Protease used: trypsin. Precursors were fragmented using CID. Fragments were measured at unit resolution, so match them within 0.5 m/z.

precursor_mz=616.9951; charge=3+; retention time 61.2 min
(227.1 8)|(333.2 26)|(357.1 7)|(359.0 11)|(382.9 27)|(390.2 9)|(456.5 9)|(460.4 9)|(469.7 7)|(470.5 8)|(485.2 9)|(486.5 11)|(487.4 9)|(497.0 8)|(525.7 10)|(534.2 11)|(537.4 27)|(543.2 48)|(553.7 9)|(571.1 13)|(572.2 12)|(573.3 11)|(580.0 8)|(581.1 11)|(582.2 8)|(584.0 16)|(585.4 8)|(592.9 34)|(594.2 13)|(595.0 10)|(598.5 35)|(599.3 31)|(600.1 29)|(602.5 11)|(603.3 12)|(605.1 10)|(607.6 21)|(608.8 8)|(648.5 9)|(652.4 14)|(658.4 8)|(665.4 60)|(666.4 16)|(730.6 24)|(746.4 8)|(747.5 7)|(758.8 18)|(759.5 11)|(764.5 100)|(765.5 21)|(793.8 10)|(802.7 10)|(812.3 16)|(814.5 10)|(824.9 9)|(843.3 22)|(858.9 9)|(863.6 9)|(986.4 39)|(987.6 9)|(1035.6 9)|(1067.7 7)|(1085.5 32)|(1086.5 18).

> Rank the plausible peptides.
LLENTSGVDGVVQFGSVK [0.99]

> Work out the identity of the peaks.
y7 at 764.5, y6 at 665.4, b11++ at 543.2, b10 at 986.4, b12++ at 592.9, b11 at 1085.5, y5 at 537.4, y7++ at 382.9, y3 at 333.2, b14++ at 730.6, y7 isotope at 765.5, b11 isotope at 1086.5, b15++ at 758.8, y6 isotope at 666.4, b12-H2O++ at 584.0, y16++ at 812.3, b16++ at 802.7, b8 at 814.5, y10 at 1035.6, y4 at 390.2, b9-H2O++ at 456.5, y8 at 863.6, b10 isotope at 987.6, b6 at 658.4, y7-H2O at 746.4, b2 at 227.1, b11-H2O at 1067.7

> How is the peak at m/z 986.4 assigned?
At m/z 986.4: b10, corresponding to the first 10 residues (LLENTSGVDG), charge 1+.

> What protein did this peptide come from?
Putative multiple sugar transport system substrate-binding protein (SAMN02745229_01101, A0A1M5WNV7, Butyrivibrio fibrisolvens), residues 146 to 163.